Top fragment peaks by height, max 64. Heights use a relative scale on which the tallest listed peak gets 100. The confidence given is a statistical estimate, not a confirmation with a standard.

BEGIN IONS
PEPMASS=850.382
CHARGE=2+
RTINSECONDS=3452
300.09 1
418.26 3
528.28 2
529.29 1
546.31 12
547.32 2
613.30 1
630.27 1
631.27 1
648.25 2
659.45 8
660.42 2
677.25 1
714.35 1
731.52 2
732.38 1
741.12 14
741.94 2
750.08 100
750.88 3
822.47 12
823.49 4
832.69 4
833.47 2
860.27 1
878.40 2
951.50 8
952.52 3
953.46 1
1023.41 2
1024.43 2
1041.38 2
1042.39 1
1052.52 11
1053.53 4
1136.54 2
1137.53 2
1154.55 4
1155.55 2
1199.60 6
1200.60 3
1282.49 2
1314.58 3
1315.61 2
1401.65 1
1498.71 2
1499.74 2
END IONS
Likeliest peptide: SNPSDFTEYIQQDR
Match confidence: high, 99%
Alternatives: nothing close
Molecular formula: C72H106N20O28; Monoisotopic mass: 1698.7485 Da; Matched intensity: 85%; Observed mass: 1698.749 Da; Order not shown by the fragments: S1-N2, P3-S4, Q12-R14
Assigned peaks:
| m/z | ion |
|---|---|
| 750.08 | y12(2+) |
| 741.12 | y12-18(2+) |
| 822.47 | y6 |
| 546.31 | y4 |
| 1052.52 | y8 |
| 659.45 | y5 |
| 951.50 | y7 |
| 1199.60 | y9 |
| 1053.53 | y8 13C |
| 823.49 | y6 13C |
| 1154.55 | b10 |
| 1314.58 | y10 |
| 1200.60 | y9 13C |
| 418.26 | y3 |
| 952.52 | y7 13C |
| 648.25 | b6 |
| 547.32 | y4 13C |
| 1498.71 | y12 |
| 1155.55 | b10 13C |
| 878.40 | b8 |
| 660.42 | y5 13C |
| 1136.54 | b10-18 |
| 1499.74 | y12 13C |
| 1315.61 | y10 13C |

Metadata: The digest was prepared with trypsin. Fragmentation: CID; instrument: LTQ Orbitrap Velos. Fragment masses are of low resolution, good to about 0.5 m/z.